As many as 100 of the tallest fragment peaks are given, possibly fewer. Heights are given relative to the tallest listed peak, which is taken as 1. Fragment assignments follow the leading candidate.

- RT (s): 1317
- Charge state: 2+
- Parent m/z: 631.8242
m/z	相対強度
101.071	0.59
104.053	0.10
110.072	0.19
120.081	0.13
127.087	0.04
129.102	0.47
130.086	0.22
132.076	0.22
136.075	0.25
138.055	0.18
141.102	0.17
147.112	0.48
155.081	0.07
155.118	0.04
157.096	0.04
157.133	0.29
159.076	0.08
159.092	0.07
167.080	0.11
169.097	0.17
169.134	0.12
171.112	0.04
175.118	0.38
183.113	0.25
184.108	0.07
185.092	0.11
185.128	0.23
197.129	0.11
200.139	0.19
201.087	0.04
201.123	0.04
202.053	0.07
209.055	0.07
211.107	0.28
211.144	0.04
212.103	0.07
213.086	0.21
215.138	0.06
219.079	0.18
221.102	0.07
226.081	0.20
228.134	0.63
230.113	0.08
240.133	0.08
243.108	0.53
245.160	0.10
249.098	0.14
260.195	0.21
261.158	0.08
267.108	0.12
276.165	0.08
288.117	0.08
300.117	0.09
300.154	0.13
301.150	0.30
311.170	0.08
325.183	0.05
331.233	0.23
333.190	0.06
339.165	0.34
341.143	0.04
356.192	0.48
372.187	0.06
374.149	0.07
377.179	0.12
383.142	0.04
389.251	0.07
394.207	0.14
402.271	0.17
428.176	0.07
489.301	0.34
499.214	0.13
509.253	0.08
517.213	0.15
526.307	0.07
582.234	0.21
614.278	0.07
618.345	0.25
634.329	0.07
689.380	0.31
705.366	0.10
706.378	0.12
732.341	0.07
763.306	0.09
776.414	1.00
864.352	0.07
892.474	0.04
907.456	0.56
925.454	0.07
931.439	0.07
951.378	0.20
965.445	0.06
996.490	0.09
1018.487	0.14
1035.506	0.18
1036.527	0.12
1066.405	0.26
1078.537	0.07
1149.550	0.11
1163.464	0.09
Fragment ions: y1 = 147.112, y2 = 260.195, y3 = 331.233, y4 = 402.271, y5 = 489.301, y6 = 618.345, y7 = 689.380, y8 = 776.414, y9 = 907.456, y10 = 1035.506, y11 = 1149.550, b2 = 228.134, b3 = 356.192, y1-18 = 129.102, y1-17 = 130.086, y10-17 = 1018.487, y10-18^2 = 509.253, b2-17 = 211.107, b3-17 = 339.165, a2 = 200.139, int SAA-18 = 212.103, int SAA = 230.113, int SAE = 288.117, int NQM = 374.149, immonium Q = 101.071, immonium M = 104.053
Best match: INQMSAESAALK - confident, 99%
Modifications: none
Elemental formula: C52H91N15O19S
Calculated mass: 1261.6336 Da
Error: +0.2 ppm
Matched intensity: 46%
Backbone bonds with an ion: 11 of 11
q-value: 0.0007
Protein: EF-hand domain-containing protein (PCOR1329_LOCUS32870, A0ABN9SV38)
Neutral mass: 1261.634 Da
Order not shown by the fragments: none

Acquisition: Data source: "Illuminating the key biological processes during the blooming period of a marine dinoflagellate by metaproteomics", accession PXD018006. Organism of origin: Prorocentrum donghaiense. Sample conditions: material: cells (field phytoplankton); setting: coastal sea, dinoflagellate bloom area; extract: tryptic peptides, high-pH reversed-phase fraction. Proteins were subjected to digestion with trypsin. How were the spectra acquired? On Q Exactive HF, using HCD.